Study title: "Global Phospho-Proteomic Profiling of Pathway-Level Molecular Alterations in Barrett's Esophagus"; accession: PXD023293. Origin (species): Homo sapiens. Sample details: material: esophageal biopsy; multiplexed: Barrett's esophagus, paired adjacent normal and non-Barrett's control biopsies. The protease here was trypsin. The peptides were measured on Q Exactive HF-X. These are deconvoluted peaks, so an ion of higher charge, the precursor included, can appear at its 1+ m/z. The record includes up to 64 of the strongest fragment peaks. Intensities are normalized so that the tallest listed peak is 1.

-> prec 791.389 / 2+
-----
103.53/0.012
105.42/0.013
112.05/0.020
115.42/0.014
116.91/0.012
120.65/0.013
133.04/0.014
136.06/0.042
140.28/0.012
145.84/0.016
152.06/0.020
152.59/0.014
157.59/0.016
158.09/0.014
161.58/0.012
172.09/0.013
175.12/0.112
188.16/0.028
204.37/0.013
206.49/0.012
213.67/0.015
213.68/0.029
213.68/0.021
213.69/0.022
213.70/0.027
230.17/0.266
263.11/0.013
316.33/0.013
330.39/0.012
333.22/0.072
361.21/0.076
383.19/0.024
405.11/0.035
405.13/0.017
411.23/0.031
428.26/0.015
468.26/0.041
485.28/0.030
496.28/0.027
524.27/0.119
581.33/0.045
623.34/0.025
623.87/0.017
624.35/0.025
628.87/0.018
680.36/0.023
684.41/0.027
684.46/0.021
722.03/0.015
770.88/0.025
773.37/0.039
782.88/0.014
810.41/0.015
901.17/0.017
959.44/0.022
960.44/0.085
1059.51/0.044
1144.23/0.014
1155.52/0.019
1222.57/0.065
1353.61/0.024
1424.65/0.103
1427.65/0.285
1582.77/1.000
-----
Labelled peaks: imm. C(cam) = 133.04, y1-NH3+ = 158.09, y1+ = 175.12, tag ion = 230.17, a1+ = 333.22, b1+ = 361.21, y4-NH3+ = 411.23, y4+ = 428.26, y5-NH3+ = 468.26, y5+ = 485.28, a2+ = 496.28, b2+ = 524.27, b3+ = 623.34, b4+ = 680.36, y7+ = 773.37, prec-NH3++ = 782.88, y9+ = 959.44
What it could be: {"(tmt)-MYVGEC(cam)QGPGVR": "very high"}
Modifications: a TMT 6/10/11-plex tag on the N-terminus and carbamidomethylation on C6
Chemical formula: C64[13C]4H109N18[15N]O20S2
Monoisotopic mass: 1580.7642 Da
Explained intensity: 28%
Backbone bonds with an ion: 8 of 11
From protein: Rab3 GTPase-activating protein catalytic subunit (RAB3GAP1, Q15042)
Protein positions: 176-187
Taxon: Homo sapiens
Observed mass: 1580.763 Da
Stretches of unproven order: C6-Q7, P9-V11